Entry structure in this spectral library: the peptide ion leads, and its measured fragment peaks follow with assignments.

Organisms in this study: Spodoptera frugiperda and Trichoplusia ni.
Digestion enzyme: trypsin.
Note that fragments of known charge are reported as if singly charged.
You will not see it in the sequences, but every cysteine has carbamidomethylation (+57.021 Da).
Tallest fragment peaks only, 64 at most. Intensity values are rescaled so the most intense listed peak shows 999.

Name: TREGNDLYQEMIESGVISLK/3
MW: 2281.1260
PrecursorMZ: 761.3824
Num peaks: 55
120.081 82
121.086 38
129.102 65 y1-H2O
136.076 541 Y immonium
147.113 123 y1
179.691 56
187.538 53
200.140 531
201.123 57 internal-IS
215.140 76
217.138 71
228.134 357
258.108 81 internal-QE
292.131 82 internal-YQ
300.063 72
341.218 247
347.231 269 y3
460.316 240 y4
475.216 66 b8^2
590.295 60
603.777 284 b10^2
616.402 107 y6
621.326 127
658.350 100 y12-H2O^2
673.291 826 b6
689.049 88
703.431 393 y7
704.448 76
708.353 116
729.928 87
786.376 999 b7
814.478 79 y8-H2O
822.406 253
823.428 74
832.481 822 y8
921.447 79 a8
935.489 543
945.567 504 y9
946.557 228
949.438 958 b8
1004.190 64
1034.550 345
1049.517 83
1076.608 240 y10
1077.527 244
1078.493 113
1178.508 69
1182.616 232
1205.642 211 y11
1206.525 451 b10
1207.559 246
1294.698 251
1316.650 75
1337.588 240 b11
1338.572 89
Match confidence: 0.99